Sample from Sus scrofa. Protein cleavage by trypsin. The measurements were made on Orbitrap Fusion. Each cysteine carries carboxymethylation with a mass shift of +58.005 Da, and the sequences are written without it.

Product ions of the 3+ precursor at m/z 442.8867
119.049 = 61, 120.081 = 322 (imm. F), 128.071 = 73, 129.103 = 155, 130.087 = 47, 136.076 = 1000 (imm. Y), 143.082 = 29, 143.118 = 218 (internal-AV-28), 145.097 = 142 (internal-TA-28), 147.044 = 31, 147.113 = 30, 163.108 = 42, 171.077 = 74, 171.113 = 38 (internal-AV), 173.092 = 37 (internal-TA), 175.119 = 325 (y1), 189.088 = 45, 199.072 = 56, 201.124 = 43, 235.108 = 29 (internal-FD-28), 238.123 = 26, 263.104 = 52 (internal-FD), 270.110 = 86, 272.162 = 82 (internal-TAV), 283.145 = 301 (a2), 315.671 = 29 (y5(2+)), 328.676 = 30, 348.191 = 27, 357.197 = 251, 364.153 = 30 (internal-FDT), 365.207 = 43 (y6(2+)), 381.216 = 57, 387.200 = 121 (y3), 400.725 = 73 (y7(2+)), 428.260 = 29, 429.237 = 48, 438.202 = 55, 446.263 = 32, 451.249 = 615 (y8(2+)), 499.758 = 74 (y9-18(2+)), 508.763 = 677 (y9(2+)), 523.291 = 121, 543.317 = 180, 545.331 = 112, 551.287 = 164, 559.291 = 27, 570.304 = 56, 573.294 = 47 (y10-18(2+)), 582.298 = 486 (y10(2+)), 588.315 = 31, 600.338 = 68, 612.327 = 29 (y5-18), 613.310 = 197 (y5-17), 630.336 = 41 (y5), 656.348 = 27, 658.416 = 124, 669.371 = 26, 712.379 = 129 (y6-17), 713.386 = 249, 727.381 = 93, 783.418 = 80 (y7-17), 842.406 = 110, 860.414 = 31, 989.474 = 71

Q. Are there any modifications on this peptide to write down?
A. No, there is none to report.

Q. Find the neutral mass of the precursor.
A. Take the m/z, subtract 1.00728, multiply what remains by 3, and you get 1325.638 Da.

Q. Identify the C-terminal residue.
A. Arginine (R).

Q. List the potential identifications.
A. YFDTAVSRPDR
Assignment confidence: near certain

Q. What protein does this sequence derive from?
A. Ig-like domain-containing protein (SLA-3, A0A8D1SB71), residues 31 to 41 (other genes whose proteins hold it: 37).

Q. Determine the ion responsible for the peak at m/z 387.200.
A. The signal at m/z 387.200 corresponds to y3, namely the last 3 residues (PDR), charge 1+.

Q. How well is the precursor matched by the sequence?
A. The calculated m/z is 442.8861, so the error is +1.4 ppm.

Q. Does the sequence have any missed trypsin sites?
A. Missed sites: 0.